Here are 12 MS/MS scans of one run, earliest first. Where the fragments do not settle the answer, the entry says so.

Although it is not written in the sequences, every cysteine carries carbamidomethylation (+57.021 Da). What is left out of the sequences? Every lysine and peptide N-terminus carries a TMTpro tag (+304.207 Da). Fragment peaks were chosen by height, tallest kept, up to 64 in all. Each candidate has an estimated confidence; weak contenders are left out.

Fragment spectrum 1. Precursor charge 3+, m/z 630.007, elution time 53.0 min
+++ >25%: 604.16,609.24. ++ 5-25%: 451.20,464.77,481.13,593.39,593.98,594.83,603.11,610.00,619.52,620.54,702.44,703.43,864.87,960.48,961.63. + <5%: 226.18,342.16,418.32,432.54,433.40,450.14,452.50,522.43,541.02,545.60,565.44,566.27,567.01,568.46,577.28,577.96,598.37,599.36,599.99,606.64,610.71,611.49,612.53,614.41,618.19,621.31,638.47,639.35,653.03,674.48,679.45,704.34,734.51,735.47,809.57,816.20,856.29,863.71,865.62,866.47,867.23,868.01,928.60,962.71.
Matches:
1. LM(+15.99)HPQ(+0.98)PEDPAK, 95%
Elemental formula: C71[13C]14H136N16[15N]4O25S
Theoretical neutral mass: 1887.0057 Da
Bond coverage: 7 of 10
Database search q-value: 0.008
Precursor neutral mass: 1886.999 Da
Order not shown by the fragments: L1-H3, P4-Q5
Fragment annotation: 432.54 y5++, 451.20 y1, 464.77 b5++, 481.13 y6++, 522.43 y2, 577.96 b7++, 593.98 y8++, 619.52 y3, 620.54 y3 13C, 702.44 b3, 960.48 y6

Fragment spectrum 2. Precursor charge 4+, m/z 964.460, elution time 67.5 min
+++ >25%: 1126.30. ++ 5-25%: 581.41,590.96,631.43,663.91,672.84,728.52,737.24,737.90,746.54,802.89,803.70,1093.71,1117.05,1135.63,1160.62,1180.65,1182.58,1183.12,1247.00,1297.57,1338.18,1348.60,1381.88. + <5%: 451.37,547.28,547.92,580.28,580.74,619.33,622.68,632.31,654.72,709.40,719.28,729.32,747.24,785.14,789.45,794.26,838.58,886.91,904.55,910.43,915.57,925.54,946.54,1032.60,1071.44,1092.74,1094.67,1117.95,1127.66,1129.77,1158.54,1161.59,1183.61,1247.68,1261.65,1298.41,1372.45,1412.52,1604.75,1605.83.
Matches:
1. QADVADQQTTELPAEN(+0.98)GETENQSPASEEEK, 80%
2. QADVADQQTTELPAENGETEN(+0.98)QSPASEEEK, 15%
Precursor neutral mass: 3853.811 Da
Fragment annotation (top candidate): 451.37 y1, 580.28 y2, 619.33 b3, 631.43 b9++, 709.40 y3, 789.45 b5, 802.89 b12++, 838.58 y4, 904.55 b6, 925.54 y5, 1032.60 b7, 1093.71 y7, 1094.67 y7 13C, 1117.05 y18-H2O++, 1126.30 y18++, 1160.62 b8, 1161.59 b8 13C, 1180.65 y8, 1182.58 y19++, 1261.65 b9, 1297.57 y21++, 1338.18 b22++, 1381.88 b23++, 1604.75 b12, 1605.83 b12 13C

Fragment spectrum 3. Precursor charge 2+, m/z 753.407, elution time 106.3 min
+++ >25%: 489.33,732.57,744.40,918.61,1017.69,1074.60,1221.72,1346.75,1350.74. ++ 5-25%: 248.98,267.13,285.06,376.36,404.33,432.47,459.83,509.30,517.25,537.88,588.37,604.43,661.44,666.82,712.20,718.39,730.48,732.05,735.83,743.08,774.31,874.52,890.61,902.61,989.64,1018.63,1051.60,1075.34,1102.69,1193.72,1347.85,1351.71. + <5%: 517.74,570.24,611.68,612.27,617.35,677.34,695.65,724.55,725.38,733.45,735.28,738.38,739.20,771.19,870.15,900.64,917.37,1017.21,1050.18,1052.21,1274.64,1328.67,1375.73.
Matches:
1. VLSGAWVGFEH, 99%
Elemental formula: C65[13C]7H105N15[15N]2O18
Theoretical neutral mass: 1504.7999 Da
Bond coverage: 10 of 10
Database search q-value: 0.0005
Precursor neutral mass: 1504.799 Da
Order not shown by the fragments: none
Fragment annotation: 267.13 y2-H2O, 285.06 y2, 376.36 a1, 404.33 b1, 432.47 y3, 489.33 y4, 517.25 b2, 570.24 y5-H2O, 588.37 y5, 604.43 b3, 661.44 b4, 732.57 b5, 733.45 b5 13C, 744.40 prec-H2O++, 774.31 y6, 890.61 a6, 900.64 b6-H2O, 902.61 y8, 918.61 b6, 989.64 y9, 1017.69 b7, 1018.63 b7 13C, 1074.60 b8, 1102.69 y10, 1193.72 a9, 1221.72 b9, 1350.74 b10, 1351.71 b10 13C

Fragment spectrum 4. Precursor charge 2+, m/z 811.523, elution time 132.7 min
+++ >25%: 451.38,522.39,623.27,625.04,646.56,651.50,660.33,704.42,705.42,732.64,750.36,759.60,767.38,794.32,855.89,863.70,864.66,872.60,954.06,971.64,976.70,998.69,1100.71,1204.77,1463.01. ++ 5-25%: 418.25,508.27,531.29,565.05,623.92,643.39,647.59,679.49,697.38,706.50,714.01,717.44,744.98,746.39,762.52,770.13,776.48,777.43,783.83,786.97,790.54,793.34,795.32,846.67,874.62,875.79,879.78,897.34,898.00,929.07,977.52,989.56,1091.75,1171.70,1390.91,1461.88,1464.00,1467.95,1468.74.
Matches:
1. LLDLLVEAK, 99%
Elemental formula: C63[13C]14H134N12[15N]4O20
Theoretical neutral mass: 1621.0311 Da
Bond coverage: 8 of 8
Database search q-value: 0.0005
Precursor neutral mass: 1621.031 Da
Order not shown by the fragments: none
Fragment annotation: 418.25 b1, 451.38 y1, 522.39 y2, 531.29 b2, 646.56 b3, 647.59 b3 13C, 651.50 y3, 750.36 y4, 759.60 b4, 863.70 y5, 872.60 b5, 971.64 b6, 976.70 y6, 977.52 y6 13C, 1091.75 y7, 1100.71 b7, 1171.70 b8, 1204.77 y8

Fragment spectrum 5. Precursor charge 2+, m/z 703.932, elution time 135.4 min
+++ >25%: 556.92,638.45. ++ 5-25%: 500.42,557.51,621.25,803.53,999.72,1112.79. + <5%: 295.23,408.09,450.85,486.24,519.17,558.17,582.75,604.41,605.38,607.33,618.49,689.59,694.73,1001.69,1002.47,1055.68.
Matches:
1. TVIANPVLYL, 90%
Elemental formula: C61[13C]7H112N12[15N]2O17
Theoretical neutral mass: 1405.8505 Da
Bond coverage: 4 of 9
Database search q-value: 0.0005
Precursor neutral mass: 1405.849 Da
Order not shown by the fragments: T1-I3, A4-N5, P6-V7, Y9-L10
Fragment annotation: 295.23 y2, 604.41 y5, 605.38 y5 13C, 618.49 b3, 803.53 b5, 999.72 b7, 1112.79 b8

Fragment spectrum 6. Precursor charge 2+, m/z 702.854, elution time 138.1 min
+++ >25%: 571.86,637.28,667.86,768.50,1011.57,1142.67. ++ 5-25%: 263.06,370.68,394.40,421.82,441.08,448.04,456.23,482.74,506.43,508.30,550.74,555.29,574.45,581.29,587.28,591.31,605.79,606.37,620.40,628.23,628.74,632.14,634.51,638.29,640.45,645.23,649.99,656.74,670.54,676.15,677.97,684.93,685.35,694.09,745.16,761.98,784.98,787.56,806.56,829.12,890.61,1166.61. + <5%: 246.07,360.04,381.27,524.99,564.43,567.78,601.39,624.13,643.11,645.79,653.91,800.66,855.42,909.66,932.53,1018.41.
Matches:
1. MNAFSGVMML, 98%
Elemental formula: C55[13C]7H102N12[15N]2O16S3
Theoretical neutral mass: 1403.6936 Da
Bond coverage: 3 of 9
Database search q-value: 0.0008
Precursor neutral mass: 1403.693 Da
Order not shown by the fragments: M1-F4, S5-V7, M9-L10
Fragment annotation: 263.06 y2, 394.40 y3, 637.28 y6, 638.29 y6 13C, 694.09 prec-H2O++, 768.50 b4, 1011.57 b7, 1142.67 b8

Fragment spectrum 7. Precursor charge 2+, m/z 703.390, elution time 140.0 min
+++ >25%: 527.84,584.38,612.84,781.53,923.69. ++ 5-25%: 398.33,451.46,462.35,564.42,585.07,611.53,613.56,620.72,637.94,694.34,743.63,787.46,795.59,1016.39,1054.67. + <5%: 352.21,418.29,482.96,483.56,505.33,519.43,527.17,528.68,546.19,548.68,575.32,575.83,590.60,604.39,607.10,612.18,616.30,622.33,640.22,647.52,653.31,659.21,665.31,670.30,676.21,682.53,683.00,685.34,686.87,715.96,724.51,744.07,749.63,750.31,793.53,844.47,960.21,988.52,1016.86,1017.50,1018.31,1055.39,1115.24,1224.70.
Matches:
1. LTYLQMLGY, 90%
Elemental formula: C60[13C]7H105N11[15N]2O17S
Theoretical neutral mass: 1404.7648 Da
Bond coverage: 7 of 8
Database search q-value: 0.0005
Precursor neutral mass: 1404.765 Da
Order not shown by the fragments: L7-G8
Fragment annotation: 352.21 y3, 418.29 b1, 519.43 b2, 682.53 b3, 724.51 y6, 795.59 b4, 923.69 b5, 988.52 y8, 1054.67 b6, 1224.70 b8

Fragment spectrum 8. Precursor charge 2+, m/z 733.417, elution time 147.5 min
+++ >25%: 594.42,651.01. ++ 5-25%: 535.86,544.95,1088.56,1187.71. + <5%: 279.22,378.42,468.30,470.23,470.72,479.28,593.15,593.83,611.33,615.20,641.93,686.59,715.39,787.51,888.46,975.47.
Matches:
1. YFATTSIVLF, 90%
Elemental formula: C66[13C]7H109N11[15N]2O18
Theoretical neutral mass: 1464.8189 Da
Bond coverage: 7 of 9
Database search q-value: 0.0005
Precursor neutral mass: 1464.819 Da
Order not shown by the fragments: F2-A3, L9-F10
Fragment annotation: 279.22 y2, 378.42 y3, 468.30 b1, 686.59 b3, 787.51 b4, 888.46 b5, 975.47 b6, 1088.56 b7, 1187.71 b8

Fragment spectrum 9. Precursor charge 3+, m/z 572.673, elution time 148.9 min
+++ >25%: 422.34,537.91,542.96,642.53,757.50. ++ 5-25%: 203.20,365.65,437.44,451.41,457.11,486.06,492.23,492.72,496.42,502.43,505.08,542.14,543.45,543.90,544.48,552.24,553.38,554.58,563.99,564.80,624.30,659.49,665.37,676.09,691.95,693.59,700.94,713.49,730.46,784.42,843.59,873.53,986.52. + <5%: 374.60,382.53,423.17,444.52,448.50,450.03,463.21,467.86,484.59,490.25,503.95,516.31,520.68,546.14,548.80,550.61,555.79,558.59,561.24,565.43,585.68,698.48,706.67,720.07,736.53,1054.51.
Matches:
1. GLIAAICAGPTALLA, 90%
Elemental formula: C71[13C]7H135N17[15N]2O21S
Theoretical neutral mass: 1714.9976 Da
Bond coverage: 7 of 14
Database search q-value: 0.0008
Precursor neutral mass: 1714.997 Da
Order not shown by the fragments: G1-A4, G9-A12, L14-A15
Fragment annotation: 203.20 y2, 422.34 b6++, 502.43 b7++, 537.91 b8++, 642.53 y7, 659.49 b4, 691.95 b12-H2O++, 700.94 b12++, 713.49 y8, 730.46 b5, 757.50 b13++, 843.59 b6, 873.53 y9, 986.52 y10

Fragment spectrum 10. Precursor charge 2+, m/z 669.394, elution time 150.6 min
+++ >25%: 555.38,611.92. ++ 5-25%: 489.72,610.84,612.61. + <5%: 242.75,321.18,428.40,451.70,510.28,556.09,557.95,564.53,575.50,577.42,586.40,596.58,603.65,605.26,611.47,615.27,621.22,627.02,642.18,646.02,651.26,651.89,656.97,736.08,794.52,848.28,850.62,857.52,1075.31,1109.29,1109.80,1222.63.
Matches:
1. ALITFAGMIP, 90%
Elemental formula: C57[13C]7H105N11[15N]2O15S
Theoretical neutral mass: 1336.7749 Da
Bond coverage: 1 of 9
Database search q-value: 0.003
Precursor neutral mass: 1336.773 Da
Order not shown by the fragments: A1-M8, I9-P10
Fragment annotation: 1109.80 b8

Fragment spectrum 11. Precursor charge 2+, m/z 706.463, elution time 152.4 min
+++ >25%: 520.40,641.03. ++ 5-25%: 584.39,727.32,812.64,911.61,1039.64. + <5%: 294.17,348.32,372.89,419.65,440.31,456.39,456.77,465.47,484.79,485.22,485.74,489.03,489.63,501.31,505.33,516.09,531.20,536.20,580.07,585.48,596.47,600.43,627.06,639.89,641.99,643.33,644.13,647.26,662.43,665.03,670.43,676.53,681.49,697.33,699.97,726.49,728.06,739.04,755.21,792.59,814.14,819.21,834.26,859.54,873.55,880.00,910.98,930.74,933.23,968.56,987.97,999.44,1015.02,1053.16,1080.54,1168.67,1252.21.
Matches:
1. ALPLIVGAQLI, 90%
Elemental formula: C61[13C]7H119N13[15N]2O16
Theoretical neutral mass: 1410.9135 Da
Bond coverage: 4 of 10
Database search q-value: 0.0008
Precursor neutral mass: 1410.911 Da
Order not shown by the fragments: A1-I5, Q9-I11
Fragment annotation: 501.31 y5, 600.43 y6, 812.64 b5, 911.61 b6, 968.56 b7, 1039.64 b8

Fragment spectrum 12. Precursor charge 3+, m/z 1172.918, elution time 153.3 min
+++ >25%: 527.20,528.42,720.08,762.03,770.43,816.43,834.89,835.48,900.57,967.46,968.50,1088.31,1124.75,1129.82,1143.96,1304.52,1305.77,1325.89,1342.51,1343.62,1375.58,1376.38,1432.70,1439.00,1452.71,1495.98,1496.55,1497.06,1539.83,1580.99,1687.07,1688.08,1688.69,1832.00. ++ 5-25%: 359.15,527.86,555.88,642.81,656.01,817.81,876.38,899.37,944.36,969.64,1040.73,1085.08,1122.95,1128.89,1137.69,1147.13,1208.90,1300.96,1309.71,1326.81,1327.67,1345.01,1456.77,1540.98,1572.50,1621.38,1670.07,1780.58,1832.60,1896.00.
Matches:
1. LGDNTYPFLLTFPDYLPCSVMLQPAPQD, 90%
Elemental formula: C156[13C]7H243N33[15N]2O47S2
Theoretical neutral mass: 3515.7318 Da
Bond coverage: 10 of 27
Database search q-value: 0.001
Precursor neutral mass: 3515.732 Da
Order not shown by the fragments: L1-Y6, P7-L9, P13-L16, P17-V20, L22-Q23, P24-A25, P26-D28
Fragment annotation: 359.15 y3, 527.20 y5, 770.43 b11++, 899.37 y8, 968.50 b6, 969.64 b6 13C, 1088.31 b16++, 1300.96 b20-H2O++, 1309.71 b20++, 1325.89 b9, 1326.81 b9 13C, 1342.51 y12, 1343.62 y12 13C, 1375.58 b21++, 1439.00 b10, 1495.98 b23++, 1539.83 b11, 1540.98 b11 13C, 1687.07 b12

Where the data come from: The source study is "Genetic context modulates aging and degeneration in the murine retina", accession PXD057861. Taxonomy: Mus musculus. Proteolysis: trypsin. Instrument = Orbitrap Eclipse; fragmentation = CID. Expect fragment mass errors of up to 0.5 m/z.